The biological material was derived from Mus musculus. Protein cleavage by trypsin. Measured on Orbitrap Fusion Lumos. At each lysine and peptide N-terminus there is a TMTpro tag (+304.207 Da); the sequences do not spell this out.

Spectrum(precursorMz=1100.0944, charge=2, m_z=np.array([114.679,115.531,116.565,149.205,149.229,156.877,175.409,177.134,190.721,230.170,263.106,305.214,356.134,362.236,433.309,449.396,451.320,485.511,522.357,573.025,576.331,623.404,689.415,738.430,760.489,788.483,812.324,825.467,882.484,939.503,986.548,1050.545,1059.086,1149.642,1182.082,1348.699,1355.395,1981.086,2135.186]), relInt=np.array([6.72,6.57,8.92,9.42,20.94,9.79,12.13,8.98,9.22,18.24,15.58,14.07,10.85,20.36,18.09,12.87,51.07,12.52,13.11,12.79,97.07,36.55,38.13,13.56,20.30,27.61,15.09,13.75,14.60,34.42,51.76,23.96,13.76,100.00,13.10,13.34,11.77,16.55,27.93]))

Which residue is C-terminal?
The residue is lysine (K).

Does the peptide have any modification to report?
The answer is yes: oxidation on M6.

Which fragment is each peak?
y1 +K = 451.320, y2 +A = 522.357, y3 +T = 623.404, y4 +D = 738.430, y5 +S = 825.467, y6 +G = 882.484, y7 +G = 939.503, y9 +PL = 1149.642, b1 +G = 362.236, b3 +VD = 576.331, b4 +I = 689.415, b5 +V = 788.483, b7 +M(+15.99)D = 1050.545, b7-CH4SO = 986.548, a2 = 433.309, a5 = 760.489, cleaved tag = 305.214

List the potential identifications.
GVDIVM(+15.99)DPLGGSDTAK
Probability correct: 99%
Alternative assignments: none in contention

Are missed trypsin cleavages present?
It has none.